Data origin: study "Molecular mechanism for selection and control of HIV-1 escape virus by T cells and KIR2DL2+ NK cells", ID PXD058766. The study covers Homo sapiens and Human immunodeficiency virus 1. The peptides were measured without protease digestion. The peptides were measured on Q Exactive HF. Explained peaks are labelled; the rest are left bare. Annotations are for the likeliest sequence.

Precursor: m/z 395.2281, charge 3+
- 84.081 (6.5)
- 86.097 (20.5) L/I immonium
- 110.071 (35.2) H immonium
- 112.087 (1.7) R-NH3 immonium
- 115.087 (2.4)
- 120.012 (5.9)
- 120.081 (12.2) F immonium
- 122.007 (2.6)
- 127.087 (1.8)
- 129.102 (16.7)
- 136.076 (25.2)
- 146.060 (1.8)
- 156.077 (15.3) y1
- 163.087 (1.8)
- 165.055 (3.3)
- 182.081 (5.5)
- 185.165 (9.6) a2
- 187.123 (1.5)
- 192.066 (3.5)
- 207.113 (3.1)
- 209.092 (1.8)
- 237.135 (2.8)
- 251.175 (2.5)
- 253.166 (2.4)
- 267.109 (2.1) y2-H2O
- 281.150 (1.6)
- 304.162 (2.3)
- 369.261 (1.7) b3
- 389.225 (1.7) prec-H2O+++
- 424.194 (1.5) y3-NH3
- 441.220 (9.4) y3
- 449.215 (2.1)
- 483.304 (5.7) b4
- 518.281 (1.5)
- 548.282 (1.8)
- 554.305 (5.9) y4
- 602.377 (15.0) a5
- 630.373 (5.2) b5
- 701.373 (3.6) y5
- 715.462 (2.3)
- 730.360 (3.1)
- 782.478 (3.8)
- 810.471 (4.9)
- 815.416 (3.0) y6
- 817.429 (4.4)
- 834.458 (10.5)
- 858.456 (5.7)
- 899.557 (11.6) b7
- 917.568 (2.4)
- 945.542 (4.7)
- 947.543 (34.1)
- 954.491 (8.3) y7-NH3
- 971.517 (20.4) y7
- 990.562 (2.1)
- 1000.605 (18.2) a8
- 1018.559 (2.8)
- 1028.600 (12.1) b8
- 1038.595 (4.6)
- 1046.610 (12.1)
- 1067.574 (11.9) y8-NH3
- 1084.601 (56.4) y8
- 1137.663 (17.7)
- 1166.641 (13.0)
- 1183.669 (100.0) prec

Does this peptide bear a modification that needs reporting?
No.

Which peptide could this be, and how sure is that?
VIRNFLREH
Confidence in the match: 99%
Lower-ranked matches: none in contention

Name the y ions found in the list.
y1, y3, y4, y5, y6, y7 and y8.

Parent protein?
Cell division control protein 6 homolog (CDC6, Q99741, Homo sapiens), residues 181 to 189.

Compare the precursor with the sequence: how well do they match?
Taking 395.2280 as the calculated m/z, the error equals +0.2 ppm.

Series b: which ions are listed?
b3, b4, b5, b7 and b8.